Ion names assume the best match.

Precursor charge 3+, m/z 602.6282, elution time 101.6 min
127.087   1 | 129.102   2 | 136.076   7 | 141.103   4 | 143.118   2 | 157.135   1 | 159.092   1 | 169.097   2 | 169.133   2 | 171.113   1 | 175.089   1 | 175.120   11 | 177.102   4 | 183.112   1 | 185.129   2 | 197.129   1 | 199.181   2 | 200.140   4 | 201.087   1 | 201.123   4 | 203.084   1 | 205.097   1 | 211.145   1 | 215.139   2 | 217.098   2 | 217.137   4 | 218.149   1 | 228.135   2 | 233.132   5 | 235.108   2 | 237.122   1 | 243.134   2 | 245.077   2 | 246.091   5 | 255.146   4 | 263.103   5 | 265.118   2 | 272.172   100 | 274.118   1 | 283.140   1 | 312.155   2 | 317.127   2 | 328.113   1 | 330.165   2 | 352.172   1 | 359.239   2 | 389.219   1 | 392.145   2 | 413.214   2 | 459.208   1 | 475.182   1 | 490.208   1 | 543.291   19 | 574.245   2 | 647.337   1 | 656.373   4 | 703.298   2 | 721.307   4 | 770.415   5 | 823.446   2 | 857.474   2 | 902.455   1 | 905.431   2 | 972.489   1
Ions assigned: [(175.120, "y1"), (272.172, "y2"), (543.291, "y5"), (656.373, "y6"), (770.415, "y7"), (972.489, "y9"), (263.103, "b2"), (392.145, "b3"), (721.307, "b6"), (905.431, "b8"), (255.146, "y2-NH3"), (475.182, "b4-H2O"), (574.245, "b5-H2O"), (703.298, "b6-H2O"), (235.108, "a2"), (143.118, "int(LG-CO)"), (157.135, "int(IA-CO)"), (171.113, "int(LG)"), (175.089, "int(AM-CO)"), (183.112, "int(TV-H2O)"), (185.129, "int(IA)"), (200.140, "int(NL-CO)"), (201.123, "int(TV)"), (203.084, "int(AM)"), (215.139, "int(EI-CO)"), (228.135, "int(NL)"), (243.134, "int(EI)"), (245.077, "int(DE)"), (246.091, "int(MN)"), (312.155, "int(VDP)"), (317.127, "int(AMN)"), (330.165, "int(ETV)"), (459.208, "int(ETVE)")]
Best candidate: FDETVEIAMNLGVDPR (prob. 99%)
Calculated monoisotopic mass: 1804.8665 Da
Error: -2.1 ppm
Bond coverage: 10 of 15
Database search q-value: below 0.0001
Taxon: Paracoccus denitrificans
Observed mass: 1804.863 Da

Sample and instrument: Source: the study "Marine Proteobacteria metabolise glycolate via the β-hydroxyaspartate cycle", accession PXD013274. The sample was obtained from Paracoccus denitrificans PD1222. Digestion was done with trypsin. The instrument in this experiment was Q Exactive.